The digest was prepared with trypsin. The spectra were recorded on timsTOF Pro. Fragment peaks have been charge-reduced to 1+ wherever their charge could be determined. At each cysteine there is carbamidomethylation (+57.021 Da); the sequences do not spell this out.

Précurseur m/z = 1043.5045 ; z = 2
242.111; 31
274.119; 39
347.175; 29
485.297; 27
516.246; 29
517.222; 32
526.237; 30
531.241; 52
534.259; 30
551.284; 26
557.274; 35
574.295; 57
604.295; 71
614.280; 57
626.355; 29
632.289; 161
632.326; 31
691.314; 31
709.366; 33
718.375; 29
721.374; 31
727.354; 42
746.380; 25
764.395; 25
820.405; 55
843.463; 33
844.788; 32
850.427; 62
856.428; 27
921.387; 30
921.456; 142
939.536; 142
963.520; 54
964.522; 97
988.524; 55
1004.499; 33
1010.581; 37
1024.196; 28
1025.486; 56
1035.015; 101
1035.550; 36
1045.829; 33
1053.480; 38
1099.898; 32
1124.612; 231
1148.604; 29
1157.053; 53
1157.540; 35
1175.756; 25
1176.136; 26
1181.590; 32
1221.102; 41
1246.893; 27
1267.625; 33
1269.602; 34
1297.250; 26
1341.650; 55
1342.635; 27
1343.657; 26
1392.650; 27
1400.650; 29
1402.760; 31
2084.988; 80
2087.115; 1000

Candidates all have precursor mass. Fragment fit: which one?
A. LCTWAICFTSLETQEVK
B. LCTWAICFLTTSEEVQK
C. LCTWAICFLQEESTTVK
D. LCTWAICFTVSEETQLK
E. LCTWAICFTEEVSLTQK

Answer: B, LCTWAICFLTTSEEVQK. How many b and y ions does each candidate match? 5 for A, 8 for B, 6 for C, 5 for D and 5 for E.

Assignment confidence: 99%
Peaks accounted for: b2 (274.119); a3 (347.175); a5 (604.295); b5-H2O (614.280); b5 (632.289); y5 (632.326); b6-H2O (727.354); y7 (820.405); y14 2+ (856.428); y8 (921.456); y10 (1181.590); y11 (1341.650)